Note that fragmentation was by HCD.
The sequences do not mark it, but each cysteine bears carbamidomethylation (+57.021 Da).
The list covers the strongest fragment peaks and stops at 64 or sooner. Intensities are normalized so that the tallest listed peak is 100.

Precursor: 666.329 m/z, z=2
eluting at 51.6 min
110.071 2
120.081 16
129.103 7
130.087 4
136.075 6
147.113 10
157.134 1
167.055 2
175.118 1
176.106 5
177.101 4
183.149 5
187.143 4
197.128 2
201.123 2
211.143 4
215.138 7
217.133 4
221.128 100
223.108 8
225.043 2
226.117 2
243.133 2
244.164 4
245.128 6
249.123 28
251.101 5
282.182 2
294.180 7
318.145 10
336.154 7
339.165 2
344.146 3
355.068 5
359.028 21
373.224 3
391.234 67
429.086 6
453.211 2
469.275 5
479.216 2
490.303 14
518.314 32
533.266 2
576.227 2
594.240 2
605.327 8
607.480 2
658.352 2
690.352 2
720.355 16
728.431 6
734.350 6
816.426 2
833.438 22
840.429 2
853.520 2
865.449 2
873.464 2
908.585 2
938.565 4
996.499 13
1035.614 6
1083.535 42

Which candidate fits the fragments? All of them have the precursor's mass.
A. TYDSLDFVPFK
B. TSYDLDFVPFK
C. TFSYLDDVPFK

Final answer: C, TFSYLDDVPFK. Matches (b and y ions) = 4 for A, 4 for B and 11 for C.

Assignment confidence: secure, 99%
Annotation: 120.08 [imm. F], 129.10 [y(1)-H2O], 130.09 [y(1)-NH3], 136.08 [imm. Y], 147.11 [y(1)], 197.13 [internal-VP], 217.13 [internal-PF-CO], 221.13 [a(2)], 223.11 [internal-SY-CO], 245.13 [internal-PF], 249.12 [b(2)], 251.10 [internal-SY], 294.18 [y(2)], 318.15 [b(3)-H2O], 336.15 [b(3)], 344.15 [internal-LDD], 373.22 [y(3)-H2O], 391.23 [y(3)], 479.22 [internal-SYLD], 490.30 [y(4)], 533.27 [y(9)-H2O++], 605.33 [y(5)], 720.36 [y(6)], 833.44 [y(7)], 996.50 [y(8)], 1083.54 [y(9)]